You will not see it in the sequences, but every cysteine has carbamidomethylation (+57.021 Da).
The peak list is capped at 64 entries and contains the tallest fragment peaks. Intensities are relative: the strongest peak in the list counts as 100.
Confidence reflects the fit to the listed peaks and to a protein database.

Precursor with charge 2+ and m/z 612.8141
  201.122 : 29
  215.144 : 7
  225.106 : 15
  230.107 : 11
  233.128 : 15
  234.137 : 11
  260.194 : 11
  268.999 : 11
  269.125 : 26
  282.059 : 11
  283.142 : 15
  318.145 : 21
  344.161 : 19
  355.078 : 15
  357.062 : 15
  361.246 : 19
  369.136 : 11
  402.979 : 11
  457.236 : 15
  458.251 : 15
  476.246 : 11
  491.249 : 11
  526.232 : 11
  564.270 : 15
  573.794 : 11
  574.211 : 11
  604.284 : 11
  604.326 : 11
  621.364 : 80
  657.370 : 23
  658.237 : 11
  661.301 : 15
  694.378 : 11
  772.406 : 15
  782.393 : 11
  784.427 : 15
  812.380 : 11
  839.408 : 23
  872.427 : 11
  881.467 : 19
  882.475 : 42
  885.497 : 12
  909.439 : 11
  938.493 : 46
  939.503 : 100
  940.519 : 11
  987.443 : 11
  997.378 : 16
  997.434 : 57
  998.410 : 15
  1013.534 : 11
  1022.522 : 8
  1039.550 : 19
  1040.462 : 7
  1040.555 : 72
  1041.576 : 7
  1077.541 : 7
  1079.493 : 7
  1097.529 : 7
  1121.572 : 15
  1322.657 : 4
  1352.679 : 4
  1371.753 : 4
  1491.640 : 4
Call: NATGPYPYTLK (prob. 99%)
Mods: none
Calculated monoisotopic mass: 1223.6186 Da
Explained intensity: 27%
Backbone bonds with an ion: 7 of 10
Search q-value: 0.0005
Precursor neutral mass: 1223.614 Da
Stretches of unproven order: N1-A2, P7-Y8, L10-K11
Annotation:
  260.194 y2
  269.125 b3-18
  318.145 int. GPY
  344.161 b4
  361.246 y3
  604.284 b6
  604.326 y5-17
  621.364 y5
  784.427 y6
  881.467 y7
  938.493 y8
  1022.522 y9-17
  1039.550 y9

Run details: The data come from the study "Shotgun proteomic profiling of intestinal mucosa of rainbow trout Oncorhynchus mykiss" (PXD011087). The sample under study is from Oncorhynchus mykiss. Experimental condition: material: posterior intestinal mucosa; treatment: Yersinia ruckeri biotype 2 (A7959-11) bath exposure; time: 3 days post exposure; extract: FASP tryptic digest. The peptides result from digestion with trypsin. The mass spectrometer used for acquisition was TripleTOF 5600.